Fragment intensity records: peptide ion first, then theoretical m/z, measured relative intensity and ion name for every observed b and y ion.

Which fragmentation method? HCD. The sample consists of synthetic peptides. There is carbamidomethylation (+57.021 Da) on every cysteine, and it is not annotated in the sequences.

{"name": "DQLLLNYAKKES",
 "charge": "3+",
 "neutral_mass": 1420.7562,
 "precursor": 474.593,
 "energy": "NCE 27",
 "m_z": [106.050, 244.093, 357.177, 363.187, 420.217, 470.261, 476.759, 491.282, 533.301, 562.320, 589.843, 658.864, 725.383, 839.426, 952.510],
 "y": [0.030, 0.530, 0.100, 0.070, 0.160, 0.020, 0.550, 0.040, 0.730, 0.060, 1.000, 0.020, 0.060, 0.100, 0.060],
 "assignment": ["y1", "b2", "b3", "y3", "y7 2+", "b4", "y8 2+", "y4", "y9 2+", "y5", "y10 2+", "b11 2+", "y6", "y7", "y8"]}

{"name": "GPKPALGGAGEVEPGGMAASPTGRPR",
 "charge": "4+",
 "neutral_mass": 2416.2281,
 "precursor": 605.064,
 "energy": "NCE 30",
 "m_z": [155.081, 175.119, 283.176, 339.700, 375.219, 403.730, 418.884, 421.236, 451.266, 456.754, 468.251, 517.785, 522.274, 550.785, 564.350, 579.296, 582.306, 621.372, 627.822, 678.393, 692.344, 741.878, 749.430, 834.910, 935.495, 1034.563, 1163.605],
 "y": [0.020, 0.020, 0.030, 0.020, 0.020, 0.010, 0.240, 0.040, 0.020, 0.070, 0.040, 0.020, 0.020, 0.050, 0.050, 0.140, 0.020, 0.020, 1.000, 0.080, 0.220, 0.180, 0.060, 0.100, 0.090, 0.020, 0.050],
 "assignment": ["b2", "y1", "b3", "b8 2+", "b9 2+", "b10 2+", "y13 3+", "y8 2+", "b5", "y9 2+", "b11 2+", "b12 2+", "y10 2+", "y11 2+", "b6", "y12 2+", "b13 2+", "b7", "y13 2+", "b8", "y14 2+", "y15 2+", "b9", "y17 2+", "b11", "b12", "b13"]}

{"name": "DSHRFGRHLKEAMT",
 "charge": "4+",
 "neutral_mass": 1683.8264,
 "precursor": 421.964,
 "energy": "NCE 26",
 "m_z": [120.066, 203.066, 248.617, 251.106, 412.223, 415.215, 428.712, 449.243, 455.237, 478.916, 493.266, 494.930, 521.777, 522.597, 523.940, 553.784, 595.311, 617.831, 673.362, 682.353, 717.871],
 "y": [0.841, 0.032, 0.048, 0.048, 0.032, 0.016, 0.048, 0.159, 0.111, 0.508, 0.032, 0.206, 0.016, 1.000, 0.079, 0.111, 0.032, 0.079, 0.032, 0.111, 0.159],
 "assignment": ["y1", "b2", "b4 2+", "y2", "b10 3+", "y7 2+", "b7 2+", "y11 3+", "b11 3+", "b12 3+", "y8 2+", "y12 3+", "y9 2+", "b13 3+", "y13 3+", "b9 2+", "y10 2+", "b10 2+", "y11 2+", "b11 2+", "b12 2+"]}

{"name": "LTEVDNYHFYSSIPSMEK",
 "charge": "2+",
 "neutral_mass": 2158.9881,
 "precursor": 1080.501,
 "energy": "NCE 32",
 "m_z": [147.113, 215.139, 276.155, 344.182, 407.196, 443.250, 494.228, 558.277, 591.281, 672.320, 704.365, 791.397, 835.383, 878.429, 908.914, 972.442, 973.435, 1041.492, 1119.510, 1188.561, 1282.574, 1325.620, 1456.638, 1569.722],
 "y": [0.150, 0.060, 0.090, 0.060, 0.120, 0.040, 0.100, 0.040, 1.000, 0.050, 0.060, 0.050, 0.060, 0.140, 0.040, 0.150, 0.110, 0.130, 0.140, 0.140, 0.080, 0.080, 0.070, 0.050],
 "assignment": ["y1", "b2", "y2", "b3", "y3", "b4", "y4", "b5", "y5", "b6", "y6", "y7", "b7", "y8", "y15 2+", "b8", "y16 2+", "y9", "b9", "y10", "b10", "y11", "b12", "b13"]}

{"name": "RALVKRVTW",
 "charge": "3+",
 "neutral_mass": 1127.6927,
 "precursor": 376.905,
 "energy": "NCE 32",
 "m_z": [205.097, 228.146, 306.145, 341.230, 345.208, 362.751, 394.742, 440.298, 451.285, 462.809, 486.803, 561.314, 568.393, 689.409, 788.478, 901.562, 972.599],
 "y": [0.360, 0.300, 0.130, 1.000, 0.030, 0.730, 0.030, 0.480, 0.010, 0.400, 0.020, 0.350, 0.120, 0.590, 0.090, 0.010, 0.010],
 "assignment": ["y1", "b2", "y2", "b3", "y5 2+", "b6 2+", "y6 2+", "b4", "y7 2+", "b8 2+", "y8 2+", "y4", "b5", "y5", "y6", "y7", "y8"]}

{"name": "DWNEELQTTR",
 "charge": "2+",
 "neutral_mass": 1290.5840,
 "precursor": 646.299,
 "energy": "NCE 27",
 "m_z": [175.119, 276.167, 302.114, 377.214, 416.156, 495.746, 505.273, 545.199, 588.786, 618.357, 674.242, 747.400, 787.326, 876.442, 990.485],
 "y": [0.070, 0.100, 0.510, 0.300, 0.140, 0.040, 0.380, 0.100, 0.020, 0.480, 0.070, 0.540, 0.040, 0.460, 1.000],
 "assignment": ["y1", "y2", "b2", "y3", "b3", "y8 2+", "y4", "b4", "y9 2+", "y5", "b5", "y6", "b6", "y7", "y8"]}